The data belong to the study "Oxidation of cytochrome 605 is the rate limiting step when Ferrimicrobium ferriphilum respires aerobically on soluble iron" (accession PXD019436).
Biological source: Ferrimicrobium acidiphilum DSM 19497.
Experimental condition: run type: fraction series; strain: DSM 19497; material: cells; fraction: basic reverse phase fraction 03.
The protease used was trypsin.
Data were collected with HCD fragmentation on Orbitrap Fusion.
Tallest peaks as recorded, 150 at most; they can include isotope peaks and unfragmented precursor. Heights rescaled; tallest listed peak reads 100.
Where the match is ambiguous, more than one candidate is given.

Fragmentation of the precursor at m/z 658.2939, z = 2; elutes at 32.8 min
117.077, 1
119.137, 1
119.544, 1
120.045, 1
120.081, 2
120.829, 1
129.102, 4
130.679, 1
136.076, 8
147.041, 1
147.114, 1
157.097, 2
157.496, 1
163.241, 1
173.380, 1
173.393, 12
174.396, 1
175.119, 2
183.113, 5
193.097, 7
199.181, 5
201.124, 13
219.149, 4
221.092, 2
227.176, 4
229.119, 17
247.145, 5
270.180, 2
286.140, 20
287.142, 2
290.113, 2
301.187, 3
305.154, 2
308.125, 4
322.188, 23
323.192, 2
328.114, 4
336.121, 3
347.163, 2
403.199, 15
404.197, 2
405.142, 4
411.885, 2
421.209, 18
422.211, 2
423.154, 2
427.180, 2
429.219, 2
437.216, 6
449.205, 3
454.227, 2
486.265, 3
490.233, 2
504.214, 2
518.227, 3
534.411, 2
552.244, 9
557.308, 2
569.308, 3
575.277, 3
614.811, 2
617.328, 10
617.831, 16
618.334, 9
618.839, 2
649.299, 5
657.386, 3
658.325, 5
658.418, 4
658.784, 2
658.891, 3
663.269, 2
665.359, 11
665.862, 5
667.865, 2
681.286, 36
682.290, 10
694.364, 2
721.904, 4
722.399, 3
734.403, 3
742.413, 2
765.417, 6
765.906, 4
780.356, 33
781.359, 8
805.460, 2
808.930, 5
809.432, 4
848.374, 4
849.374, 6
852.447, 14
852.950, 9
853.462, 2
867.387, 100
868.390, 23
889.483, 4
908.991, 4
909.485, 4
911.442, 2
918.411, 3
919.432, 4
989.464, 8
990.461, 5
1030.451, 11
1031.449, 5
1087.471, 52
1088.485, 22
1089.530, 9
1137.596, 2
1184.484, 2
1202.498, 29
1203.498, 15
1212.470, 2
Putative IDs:
* LDGYSVEDDFR (prob. 99%)
Modifications: none
Matched intensity: 60%
Backbone bonds with an ion: 10 of 10
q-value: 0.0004
Protein's organism: Ferrimicrobium acidiphilum
Residues whose order the peaks leave open: none
Peak labels:
120.08  Imm-F
136.08  Imm-Y
175.12  y1
193.10  internal GY-CO
201.12  a2
221.09  internal GY
229.12  b2
286.14  b3
287.14  b3 M+1
290.11  internal GYS-H2O
308.13  internal GYS
322.19  y2
323.19  y2 M+1
336.12  internal DGY
421.21  a4
422.21  a4 M+1
423.15  internal DGYS
437.22  y3
449.21  b4
518.23  b5-H2O
552.24  y4
663.27  y5-H2O
681.29  y5
682.29  y5 M+1
780.36  y6
781.36  y6 M+1
849.37  y7-H2O
867.39  y7
868.39  y7 M+1
1030.45  y8
1031.45  y8 M+1
1087.47  y9
1184.48  y10-H2O
1202.50  y10
1203.50  y10 M+1